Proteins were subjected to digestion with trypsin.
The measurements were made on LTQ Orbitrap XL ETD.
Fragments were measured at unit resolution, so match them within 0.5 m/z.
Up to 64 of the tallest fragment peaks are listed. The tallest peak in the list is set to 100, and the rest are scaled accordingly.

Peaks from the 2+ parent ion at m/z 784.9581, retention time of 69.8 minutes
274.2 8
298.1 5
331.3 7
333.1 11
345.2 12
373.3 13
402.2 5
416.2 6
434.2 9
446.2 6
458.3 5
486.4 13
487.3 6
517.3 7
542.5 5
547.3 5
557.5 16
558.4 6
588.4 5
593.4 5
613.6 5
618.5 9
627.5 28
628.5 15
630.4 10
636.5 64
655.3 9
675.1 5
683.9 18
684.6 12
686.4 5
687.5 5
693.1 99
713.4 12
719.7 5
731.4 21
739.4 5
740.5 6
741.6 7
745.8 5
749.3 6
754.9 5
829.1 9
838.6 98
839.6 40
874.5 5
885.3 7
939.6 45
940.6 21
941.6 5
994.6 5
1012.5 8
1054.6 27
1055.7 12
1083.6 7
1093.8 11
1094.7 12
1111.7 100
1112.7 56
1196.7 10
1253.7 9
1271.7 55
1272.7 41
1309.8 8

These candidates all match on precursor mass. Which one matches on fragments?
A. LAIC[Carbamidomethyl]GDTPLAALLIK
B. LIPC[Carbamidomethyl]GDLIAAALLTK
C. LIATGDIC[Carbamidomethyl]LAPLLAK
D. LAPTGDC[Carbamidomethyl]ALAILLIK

LAIC[Carbamidomethyl]GDTPLAALLIK, option A. Matched b and y ions by option: 21 for A, 1 for B, 7 for C and 7 for D.

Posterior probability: 0.99
Annotated peaks: {"b3": 298.1, "y3": 373.3, "b4": 458.3, "y4": 486.4, "y11-18^2+": 547.3, "y5": 557.5, "y5 M+1": 558.4, "y12-18^2+": 627.5, "y6": 628.5, "b6": 630.4, "y12^2+": 636.5, "y13-18^2+": 683.9, "y13^2+": 693.1, "b7-18": 713.4, "b7": 731.4, "y7": 741.6, "y8": 838.6, "y8 M+1": 839.6, "y9": 939.6, "y9 M+1": 940.6, "b10-18": 994.6, "b10": 1012.5, "y10": 1054.6, "y10 M+1": 1055.7, "b11": 1083.6, "y11-17": 1094.7, "y11": 1111.7, "y11 M+1": 1112.7, "b12": 1196.7, "y12-18": 1253.7, "y12": 1271.7, "y12 M+1": 1272.7, "b13": 1309.8}